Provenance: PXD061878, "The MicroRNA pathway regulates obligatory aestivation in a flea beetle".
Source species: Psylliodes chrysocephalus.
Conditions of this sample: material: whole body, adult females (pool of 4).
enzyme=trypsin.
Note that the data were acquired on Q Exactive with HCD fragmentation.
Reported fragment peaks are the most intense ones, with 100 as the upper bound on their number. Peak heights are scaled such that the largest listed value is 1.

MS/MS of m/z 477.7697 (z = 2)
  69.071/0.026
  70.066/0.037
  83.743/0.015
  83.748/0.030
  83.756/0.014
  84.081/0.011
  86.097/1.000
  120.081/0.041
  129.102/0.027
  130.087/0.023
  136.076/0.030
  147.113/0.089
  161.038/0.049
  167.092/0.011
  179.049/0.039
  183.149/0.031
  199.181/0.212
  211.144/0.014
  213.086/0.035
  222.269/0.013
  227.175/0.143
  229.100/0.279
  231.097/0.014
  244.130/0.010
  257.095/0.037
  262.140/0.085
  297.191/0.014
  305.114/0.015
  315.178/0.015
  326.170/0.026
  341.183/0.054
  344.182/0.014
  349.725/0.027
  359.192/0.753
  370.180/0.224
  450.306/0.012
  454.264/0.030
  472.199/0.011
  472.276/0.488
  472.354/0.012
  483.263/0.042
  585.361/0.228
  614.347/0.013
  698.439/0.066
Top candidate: C(pyrocam)IIILPDK
Conf.: moderate, 75%
Alternatives: something unlisted [very low, 25%]
Precursor neutral mass: 953.525 Da
Assignments: 147.113 (y1), 262.140 (y2), 359.192 (y3), 472.276 (y4), 585.361 (y5), 698.439 (y6), 349.725 (y6++), 257.095 (b2), 370.180 (b3), 483.263 (b4), 129.102 (y1-H2O), 130.087 (y1-NH3), 244.130 (y2-H2O), 341.183 (y3-H2O), 454.264 (y4-H2O), 229.100 (a2), 183.149 (int LP-CO), 199.181 (int II-CO), 211.144 (int LP), 213.086 (int PD), 227.175 (int II), 326.170 (int LPD), 70.066 (imm. P), 84.081 (imm. K-NH3), 86.097 (imm. L/I)